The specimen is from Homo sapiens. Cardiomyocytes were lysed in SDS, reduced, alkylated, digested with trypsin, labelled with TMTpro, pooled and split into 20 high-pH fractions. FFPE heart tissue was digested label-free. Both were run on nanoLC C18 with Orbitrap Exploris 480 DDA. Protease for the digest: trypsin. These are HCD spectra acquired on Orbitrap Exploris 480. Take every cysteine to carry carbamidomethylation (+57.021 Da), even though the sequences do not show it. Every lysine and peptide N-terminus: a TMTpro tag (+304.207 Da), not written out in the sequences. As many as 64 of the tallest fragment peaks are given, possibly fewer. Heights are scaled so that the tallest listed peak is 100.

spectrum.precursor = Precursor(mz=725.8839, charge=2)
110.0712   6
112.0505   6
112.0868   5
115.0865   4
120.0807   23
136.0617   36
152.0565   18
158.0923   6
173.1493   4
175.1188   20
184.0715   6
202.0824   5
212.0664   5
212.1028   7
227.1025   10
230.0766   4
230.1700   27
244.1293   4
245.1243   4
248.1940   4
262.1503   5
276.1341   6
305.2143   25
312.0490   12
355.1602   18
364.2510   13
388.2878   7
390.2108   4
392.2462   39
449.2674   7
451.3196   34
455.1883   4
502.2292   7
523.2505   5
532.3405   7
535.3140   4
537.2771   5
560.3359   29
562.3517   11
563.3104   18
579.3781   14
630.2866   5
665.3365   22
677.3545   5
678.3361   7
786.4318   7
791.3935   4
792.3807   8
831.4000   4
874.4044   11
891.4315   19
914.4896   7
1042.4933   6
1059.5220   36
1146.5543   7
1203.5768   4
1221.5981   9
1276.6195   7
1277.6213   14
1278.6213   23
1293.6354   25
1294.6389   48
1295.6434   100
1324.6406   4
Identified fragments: y1 +R (175.12); y2 +S (262.15); y3 +Q (390.21); y4 +F (537.28); y5 +Q (665.34); y7 +PE (891.43); y9 +PA (1059.52); b1 +S (392.25); b3 +PA (560.34); b5 +PE (786.43); b6 +Q (914.49); y1-NH3 (158.09); y2-NH3 (245.12); y7-NH3 (874.40); y9-NH3 (1042.49); a1 (364.25); a3 (532.34); internal PEQ (355.16); internal PEQF (502.23); internal PAPEQ (523.25); internal PEQFQ (630.29); imm R-NH3 (112.09); imm F (120.08); tag ion (305.21)
Leading candidate: SPAPEQFQSR [99%]
Modified residues: only the fixed ones; Share of listed intensity explained: 38%; Bond coverage: 7 of 9; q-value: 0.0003; Protein: SH3 domain-binding protein 4 (SH3BP4, Q9P0V3); Species: Homo sapiens; Observed mass: 1449.753 Da; Stretches of unproven order: P2-A3, P4-E5